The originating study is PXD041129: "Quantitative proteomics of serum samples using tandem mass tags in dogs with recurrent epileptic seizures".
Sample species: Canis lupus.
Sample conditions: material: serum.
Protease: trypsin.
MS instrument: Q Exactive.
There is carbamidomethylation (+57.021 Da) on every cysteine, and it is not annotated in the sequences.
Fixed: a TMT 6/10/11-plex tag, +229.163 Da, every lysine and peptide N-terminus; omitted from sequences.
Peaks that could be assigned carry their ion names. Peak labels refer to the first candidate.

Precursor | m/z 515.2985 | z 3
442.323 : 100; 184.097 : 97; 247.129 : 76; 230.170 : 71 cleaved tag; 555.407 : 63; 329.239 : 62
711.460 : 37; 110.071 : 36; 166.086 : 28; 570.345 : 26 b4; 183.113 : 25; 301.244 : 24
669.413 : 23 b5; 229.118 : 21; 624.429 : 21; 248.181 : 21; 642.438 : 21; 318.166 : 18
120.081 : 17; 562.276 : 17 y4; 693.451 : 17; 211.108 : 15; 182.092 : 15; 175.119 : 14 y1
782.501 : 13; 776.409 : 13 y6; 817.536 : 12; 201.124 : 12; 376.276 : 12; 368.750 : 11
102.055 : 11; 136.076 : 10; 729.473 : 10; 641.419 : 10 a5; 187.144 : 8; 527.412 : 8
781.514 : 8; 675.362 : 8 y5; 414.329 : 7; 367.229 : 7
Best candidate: PVSGVVTINICR (90%)
Molecular formula: C64[13C]4H119N18[15N]O19S | Monoisotopic mass: 1542.8755 Da | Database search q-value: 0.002